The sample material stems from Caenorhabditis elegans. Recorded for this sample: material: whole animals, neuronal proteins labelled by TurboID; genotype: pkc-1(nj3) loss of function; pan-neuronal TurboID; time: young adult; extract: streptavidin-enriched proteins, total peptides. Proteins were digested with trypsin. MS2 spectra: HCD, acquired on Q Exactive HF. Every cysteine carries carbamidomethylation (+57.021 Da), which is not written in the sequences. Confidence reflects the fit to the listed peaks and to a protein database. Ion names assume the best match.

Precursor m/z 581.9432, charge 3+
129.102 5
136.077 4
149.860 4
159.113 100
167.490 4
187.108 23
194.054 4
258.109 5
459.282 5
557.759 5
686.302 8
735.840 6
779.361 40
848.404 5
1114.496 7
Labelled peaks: y7 = 848.404 | y9 = 1114.496 | y9^2+ = 557.759 | y11^2+ = 686.302 | y12^2+ = 735.840 | y13^2+ = 779.361 | b2 = 187.108 | y1-18 = 129.102 | a2 = 159.113 | int(EQ) = 258.109
Call: SVSVEQHEDSDRVEK
Confidence: 90%
Competing matches: none close
Chemical formula: C70H114N22O30 | Calculated monoisotopic mass: 1742.8071 Da | Precursor mass error: +0.4 ppm | Source protein: Putative stoned B-like protein (unc-41, P90761) | Position in protein: 1577-1591 | Organism: Caenorhabditis elegans